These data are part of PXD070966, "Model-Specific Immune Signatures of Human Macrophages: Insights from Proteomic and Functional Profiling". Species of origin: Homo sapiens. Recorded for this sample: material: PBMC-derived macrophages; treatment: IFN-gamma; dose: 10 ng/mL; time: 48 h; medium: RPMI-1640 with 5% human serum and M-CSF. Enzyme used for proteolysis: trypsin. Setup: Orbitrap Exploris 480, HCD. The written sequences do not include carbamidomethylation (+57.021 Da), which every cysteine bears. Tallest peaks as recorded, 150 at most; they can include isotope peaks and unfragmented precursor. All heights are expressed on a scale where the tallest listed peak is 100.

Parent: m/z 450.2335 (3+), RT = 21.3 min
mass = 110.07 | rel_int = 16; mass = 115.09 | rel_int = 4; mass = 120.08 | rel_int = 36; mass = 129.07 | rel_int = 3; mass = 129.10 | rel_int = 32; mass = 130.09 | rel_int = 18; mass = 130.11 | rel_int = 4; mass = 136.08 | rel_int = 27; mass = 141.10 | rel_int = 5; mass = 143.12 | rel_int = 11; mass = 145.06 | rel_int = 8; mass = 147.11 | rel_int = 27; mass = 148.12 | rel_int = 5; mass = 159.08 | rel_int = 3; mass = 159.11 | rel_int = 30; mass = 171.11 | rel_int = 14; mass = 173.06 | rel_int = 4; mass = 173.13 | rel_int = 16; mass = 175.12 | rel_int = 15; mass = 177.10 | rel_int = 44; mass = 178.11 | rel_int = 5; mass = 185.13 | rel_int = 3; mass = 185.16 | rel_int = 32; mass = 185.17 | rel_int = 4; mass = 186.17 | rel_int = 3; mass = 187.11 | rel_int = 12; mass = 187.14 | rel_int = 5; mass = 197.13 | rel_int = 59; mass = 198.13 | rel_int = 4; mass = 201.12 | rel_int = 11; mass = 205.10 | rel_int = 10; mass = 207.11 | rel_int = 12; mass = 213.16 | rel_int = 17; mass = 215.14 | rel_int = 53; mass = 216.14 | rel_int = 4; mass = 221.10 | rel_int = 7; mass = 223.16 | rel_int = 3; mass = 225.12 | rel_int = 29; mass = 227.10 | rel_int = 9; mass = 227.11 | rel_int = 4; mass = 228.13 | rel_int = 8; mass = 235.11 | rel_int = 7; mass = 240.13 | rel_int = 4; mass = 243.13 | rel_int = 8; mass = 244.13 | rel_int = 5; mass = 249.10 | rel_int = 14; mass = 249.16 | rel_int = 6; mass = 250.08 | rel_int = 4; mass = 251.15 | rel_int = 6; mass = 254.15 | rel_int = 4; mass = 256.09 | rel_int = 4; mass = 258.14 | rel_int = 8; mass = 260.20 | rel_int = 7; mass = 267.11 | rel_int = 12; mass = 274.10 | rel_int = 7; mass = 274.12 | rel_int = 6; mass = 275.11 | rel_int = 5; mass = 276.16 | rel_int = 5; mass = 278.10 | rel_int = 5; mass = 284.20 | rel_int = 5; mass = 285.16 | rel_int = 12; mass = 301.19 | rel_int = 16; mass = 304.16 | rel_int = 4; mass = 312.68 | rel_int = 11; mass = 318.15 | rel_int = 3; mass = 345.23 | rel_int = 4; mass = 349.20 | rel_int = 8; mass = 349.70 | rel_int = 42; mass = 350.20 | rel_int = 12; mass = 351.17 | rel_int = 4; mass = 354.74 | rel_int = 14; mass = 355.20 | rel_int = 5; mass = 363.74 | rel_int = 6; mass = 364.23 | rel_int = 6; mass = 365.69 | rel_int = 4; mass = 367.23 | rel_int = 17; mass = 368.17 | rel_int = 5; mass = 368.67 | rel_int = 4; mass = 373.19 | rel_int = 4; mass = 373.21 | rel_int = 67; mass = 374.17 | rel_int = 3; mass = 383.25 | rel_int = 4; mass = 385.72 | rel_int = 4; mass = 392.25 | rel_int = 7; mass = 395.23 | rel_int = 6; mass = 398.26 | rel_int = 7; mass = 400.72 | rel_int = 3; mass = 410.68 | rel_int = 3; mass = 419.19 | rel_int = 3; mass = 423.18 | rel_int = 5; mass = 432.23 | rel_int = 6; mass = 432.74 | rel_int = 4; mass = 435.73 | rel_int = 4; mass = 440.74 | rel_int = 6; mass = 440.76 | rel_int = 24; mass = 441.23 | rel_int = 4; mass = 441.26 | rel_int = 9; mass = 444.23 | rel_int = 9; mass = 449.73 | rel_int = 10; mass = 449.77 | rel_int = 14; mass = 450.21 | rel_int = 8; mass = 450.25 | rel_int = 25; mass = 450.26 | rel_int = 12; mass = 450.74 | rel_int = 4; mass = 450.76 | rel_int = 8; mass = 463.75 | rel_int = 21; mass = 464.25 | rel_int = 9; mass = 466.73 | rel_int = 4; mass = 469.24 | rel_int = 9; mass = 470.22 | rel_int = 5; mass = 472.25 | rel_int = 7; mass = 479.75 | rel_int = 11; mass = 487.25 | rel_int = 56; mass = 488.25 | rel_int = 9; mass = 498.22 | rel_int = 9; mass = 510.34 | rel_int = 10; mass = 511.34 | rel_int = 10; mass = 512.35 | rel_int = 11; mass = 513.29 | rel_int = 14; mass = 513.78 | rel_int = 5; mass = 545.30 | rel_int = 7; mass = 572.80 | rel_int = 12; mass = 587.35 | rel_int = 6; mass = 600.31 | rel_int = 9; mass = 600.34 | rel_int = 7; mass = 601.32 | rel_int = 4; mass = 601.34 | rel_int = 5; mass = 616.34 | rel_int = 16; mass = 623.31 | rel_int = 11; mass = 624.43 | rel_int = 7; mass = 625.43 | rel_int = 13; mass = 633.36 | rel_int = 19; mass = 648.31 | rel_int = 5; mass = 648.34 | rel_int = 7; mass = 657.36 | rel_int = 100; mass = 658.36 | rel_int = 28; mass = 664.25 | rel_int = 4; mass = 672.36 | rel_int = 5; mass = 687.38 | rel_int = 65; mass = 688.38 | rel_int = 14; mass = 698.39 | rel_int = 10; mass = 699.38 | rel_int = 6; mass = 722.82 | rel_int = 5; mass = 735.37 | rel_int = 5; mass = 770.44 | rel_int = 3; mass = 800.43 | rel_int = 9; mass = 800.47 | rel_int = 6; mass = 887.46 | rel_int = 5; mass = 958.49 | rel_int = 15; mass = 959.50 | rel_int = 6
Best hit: GFSVASTVQSHTK
Chance of being right: 0.98
Calculated mass: 1347.6783 Da; Error: +0.3 ppm; Share of listed intensity explained: 17%; Bond coverage: 8 of 12; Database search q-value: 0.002; Protein match: Guanylate-binding protein 5 (GBP5, Q96PP8)
Peaks accounted for: 110.07 imm. H; 120.08 imm. F; 129.10 y1-H2O; 130.09 y1-NH3; 130.11 y1-H2O iso1; 147.11 y1; 148.12 y1 iso1; 177.10 a2; 178.11 a2 iso1; 205.10 b2; 274.12 b3-H2O; 373.19 b4-H2O; 400.72 y7^2; 444.23 y8^2; 472.25 y4; 479.75 y9^2; 572.80 y11^2; 600.31 y5; 601.32 y5 iso1; 699.38 y6; 800.43 y7; 887.46 y8; 958.49 y9; 959.50 y9 iso1
Likely also present: ELGLNPEK, 2+, precursor 450.25. Ions: 243.13 b2; 276.16 y2; 373.21 y3; 487.25 y4; 600.34 y5; 657.36 y6; 770.44 y7